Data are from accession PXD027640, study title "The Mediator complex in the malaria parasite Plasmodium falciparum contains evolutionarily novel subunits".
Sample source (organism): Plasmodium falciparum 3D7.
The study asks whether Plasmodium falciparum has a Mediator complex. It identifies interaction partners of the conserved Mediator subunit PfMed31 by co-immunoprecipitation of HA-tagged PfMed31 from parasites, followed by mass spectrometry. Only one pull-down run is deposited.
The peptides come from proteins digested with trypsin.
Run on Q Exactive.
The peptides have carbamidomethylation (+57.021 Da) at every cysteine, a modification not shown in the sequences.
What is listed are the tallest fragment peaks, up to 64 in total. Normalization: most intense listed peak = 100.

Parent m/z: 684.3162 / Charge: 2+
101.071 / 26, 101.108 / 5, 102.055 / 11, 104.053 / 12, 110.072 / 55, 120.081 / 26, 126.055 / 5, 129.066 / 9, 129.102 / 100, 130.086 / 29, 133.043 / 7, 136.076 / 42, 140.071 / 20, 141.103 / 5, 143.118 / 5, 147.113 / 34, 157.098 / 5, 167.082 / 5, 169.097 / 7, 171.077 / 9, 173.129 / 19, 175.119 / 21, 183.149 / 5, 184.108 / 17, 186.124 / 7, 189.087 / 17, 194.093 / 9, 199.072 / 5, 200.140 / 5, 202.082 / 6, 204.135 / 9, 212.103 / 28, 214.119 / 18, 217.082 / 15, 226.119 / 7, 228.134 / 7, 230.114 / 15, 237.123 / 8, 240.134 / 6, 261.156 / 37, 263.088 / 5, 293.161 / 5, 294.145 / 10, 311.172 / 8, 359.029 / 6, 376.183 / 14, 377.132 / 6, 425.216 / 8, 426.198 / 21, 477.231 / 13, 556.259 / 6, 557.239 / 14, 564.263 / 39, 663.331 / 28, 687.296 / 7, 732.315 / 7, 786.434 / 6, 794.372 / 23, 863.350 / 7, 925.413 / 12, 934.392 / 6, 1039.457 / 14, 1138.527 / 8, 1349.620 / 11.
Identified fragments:
y1+ +K 147.113
y2+ +G 204.135
y3+ +G 261.156
y4+ +D 376.183
y5+ +T 477.231
y6+ +S 564.263
y7+ +V 663.331
y8+ +M 794.372
y9+ +M 925.413
y10+ +N 1039.457
y11+ +V 1138.527
b2+ +QT 230.114
y1-H2O+ 129.102
y1-NH3+ 130.086
y2-H2O+ 186.124
b2-H2O+ 212.103
b3-H2O+ 311.172
b4-H2O+ 425.216
b4-NH3+ 426.198
b5-H2O+ 556.259
b5-NH3+ 557.239
b6-H2O+ 687.296
a1+ 101.071
internal-ST-H2O 171.077
internal-ST 189.087
internal-TD-H2O 199.072
internal-VN 214.119
internal-TD 217.082
internal-MM 263.088
internal-NMM 377.132
K immonium 101.108
M immonium 104.053
Candidates:
1. QTVNMMVSTDGGK	firm, 99%
PTMs: none | Formula: C54H94N16O21S2 | Calculated mass: 1366.6221 Da | Mass error: -3.1 ppm | Bond coverage: 11 of 12 | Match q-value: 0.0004 | Species: Plasmodium falciparum